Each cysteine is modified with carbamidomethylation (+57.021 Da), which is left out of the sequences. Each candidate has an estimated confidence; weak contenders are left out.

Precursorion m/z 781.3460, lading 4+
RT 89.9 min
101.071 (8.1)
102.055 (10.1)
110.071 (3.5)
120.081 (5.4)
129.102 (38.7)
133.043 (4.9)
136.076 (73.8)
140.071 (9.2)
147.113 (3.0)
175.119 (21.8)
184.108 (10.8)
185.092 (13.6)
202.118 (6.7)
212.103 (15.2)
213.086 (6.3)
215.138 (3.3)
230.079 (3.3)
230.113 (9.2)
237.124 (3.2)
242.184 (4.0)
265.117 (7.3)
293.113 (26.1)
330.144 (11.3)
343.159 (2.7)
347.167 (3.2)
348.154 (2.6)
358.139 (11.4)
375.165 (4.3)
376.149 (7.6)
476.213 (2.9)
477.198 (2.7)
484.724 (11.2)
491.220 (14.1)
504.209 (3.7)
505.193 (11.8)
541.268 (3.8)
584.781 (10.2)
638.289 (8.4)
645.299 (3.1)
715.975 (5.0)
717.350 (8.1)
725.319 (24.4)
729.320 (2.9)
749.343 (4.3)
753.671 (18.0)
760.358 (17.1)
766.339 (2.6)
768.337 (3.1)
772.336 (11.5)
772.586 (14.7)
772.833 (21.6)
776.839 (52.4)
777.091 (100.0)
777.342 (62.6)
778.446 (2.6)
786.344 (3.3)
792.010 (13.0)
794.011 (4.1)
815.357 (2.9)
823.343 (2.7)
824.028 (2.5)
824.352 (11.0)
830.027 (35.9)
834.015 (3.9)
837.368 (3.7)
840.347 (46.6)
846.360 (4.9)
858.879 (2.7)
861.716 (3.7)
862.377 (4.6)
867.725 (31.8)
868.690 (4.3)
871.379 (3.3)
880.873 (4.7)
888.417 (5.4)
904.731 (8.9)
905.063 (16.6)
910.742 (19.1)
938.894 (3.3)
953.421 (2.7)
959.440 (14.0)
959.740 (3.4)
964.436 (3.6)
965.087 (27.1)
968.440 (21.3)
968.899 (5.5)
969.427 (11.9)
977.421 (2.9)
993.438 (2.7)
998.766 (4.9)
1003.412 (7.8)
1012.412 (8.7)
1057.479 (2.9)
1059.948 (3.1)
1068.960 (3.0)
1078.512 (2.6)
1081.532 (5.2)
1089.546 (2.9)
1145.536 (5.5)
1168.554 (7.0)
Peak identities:
175.119 y1 +R
347.167 y3 +GD
491.220 y5 +GS
638.289 y6 +F
725.319 y7 +S
840.347 y8 +D
968.440 y9 +K
484.724 y9(2+)
1081.532 y10 +L
541.268 y10(2+)
1168.554 y11 +S
584.781 y11(2+)
729.320 y13(2+) +CE
772.833 y14(2+) +S
880.873 y16(2+) +SE
715.975 y19(3+) +NRD
753.671 y20(3+) +L
792.010 y21(3+) +D
830.027 y22(3+) +N
867.725 y23(3+) +L
910.742 y24(3+) +E
965.087 y25(3+) +Y
998.766 y26(3+) +T
230.113 b2 +QT
749.343 b6
330.144 y3-17
476.213 y9-17(2+)
212.103 b2-18
213.086 b2-17
375.165 b3-18
376.149 b3-17
504.209 b4-18
505.193 b4-17
846.360 b7-18
959.440 b8-18
968.899 b16-18(2+)
1012.412 b17-18(2+)
1068.960 b18-18(2+)
101.071 a1
202.118 a2
776.839 prec-18(4+)
777.091 prec-17(4+)
230.079 int(ND)
237.124 int(TY-28)
242.184 int(LK)
265.117 int(TY)
293.113 int(YE)
343.159 int(LND)
102.055 imm E
120.081 imm F
133.043 imm C(cam)
136.076 imm Y
777.342 prec-17(4+)+i
Call: QTYELNDLNRDSESCESLKDSFGSGDR [confident]
Mods: only the fixed ones; Calculated monoisotopic mass: 3121.3531 Da; Precursor mass error: +0.6 ppm; Explained intensity: 74%; Protein's organism: Mus musculus

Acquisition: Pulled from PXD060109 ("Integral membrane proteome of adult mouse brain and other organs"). Organism(s): Mus musculus. Recorded for this sample: genotype: wild type; material: forebrain; extract: integral membrane fraction (carbonate-extracted); time: adult. Protease for the digest: trypsin.